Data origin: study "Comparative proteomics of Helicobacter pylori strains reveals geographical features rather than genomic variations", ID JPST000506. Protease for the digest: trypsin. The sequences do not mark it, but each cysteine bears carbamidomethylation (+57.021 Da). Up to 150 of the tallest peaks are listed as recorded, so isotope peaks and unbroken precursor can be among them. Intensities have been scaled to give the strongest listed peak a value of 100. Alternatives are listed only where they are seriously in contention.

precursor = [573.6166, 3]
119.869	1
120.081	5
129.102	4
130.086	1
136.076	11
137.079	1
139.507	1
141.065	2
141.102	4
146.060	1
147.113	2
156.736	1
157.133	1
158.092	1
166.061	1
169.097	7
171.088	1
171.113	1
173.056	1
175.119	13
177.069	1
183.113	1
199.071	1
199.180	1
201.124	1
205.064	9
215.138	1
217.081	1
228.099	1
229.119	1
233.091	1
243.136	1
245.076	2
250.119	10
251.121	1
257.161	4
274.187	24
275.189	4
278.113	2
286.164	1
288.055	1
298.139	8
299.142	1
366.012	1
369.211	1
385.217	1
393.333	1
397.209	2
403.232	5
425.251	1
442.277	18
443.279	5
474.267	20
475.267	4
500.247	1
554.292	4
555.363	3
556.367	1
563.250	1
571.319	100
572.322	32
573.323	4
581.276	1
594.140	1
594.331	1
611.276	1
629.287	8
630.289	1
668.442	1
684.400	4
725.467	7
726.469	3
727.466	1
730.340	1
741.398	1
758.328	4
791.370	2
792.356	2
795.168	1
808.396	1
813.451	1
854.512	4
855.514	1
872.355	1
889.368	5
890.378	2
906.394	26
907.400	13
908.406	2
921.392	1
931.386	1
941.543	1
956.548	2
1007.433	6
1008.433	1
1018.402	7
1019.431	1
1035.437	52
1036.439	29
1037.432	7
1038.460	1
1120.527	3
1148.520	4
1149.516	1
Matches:
1. NYERDLDEIPAEVR (very high, 99%)
Calculated monoisotopic mass: 1717.8271 Da
Explained intensity: 76%
From protein: Lon protease (lon, P55995)
Measured neutral mass: 1717.828 Da
Peak identities: 136.076 is immonium Y | 137.079 is immonium Y iso1 | 141.102 is internal PA-CO | 158.092 is y1-NH3 | 169.097 is internal PA | 175.119 is y1 | 201.124 is internal DL-CO | 215.138 is internal EI-CO | 217.081 is internal DE-CO | 229.119 is internal DL | 243.136 is internal EI | 245.076 is internal DE | 250.119 is a2 | 251.121 is a2 iso1 | 257.161 is y2-NH3 | 274.187 is y2 | 275.189 is y2 iso1 | 278.113 is b2 | 286.164 is y5²⁺ | 298.139 is internal PAE | 299.142 is internal PAE iso1 | 385.217 is y3-H2O | 397.209 is internal PAEV | 403.232 is y3 | 474.267 is y4 | 475.267 is y4 iso1 | 500.247 is internal RDLD | 554.292 is y5-NH3 | 571.319 is y5 | 572.322 is y5 iso1 | 573.323 is y5 iso2 | 684.400 is y6 | 791.370 is b6 | 813.451 is y7 | 889.368 is b7-NH3 | 890.378 is b7-NH3 iso1 | 906.394 is b7 | 907.400 is b7 iso1 | 908.406 is b7 iso2 | 1018.402 is b8-NH3 | 1035.437 is b8 | 1036.439 is b8 iso1 | 1120.527 is a9 | 1148.520 is b9 | 1149.516 is b9 iso1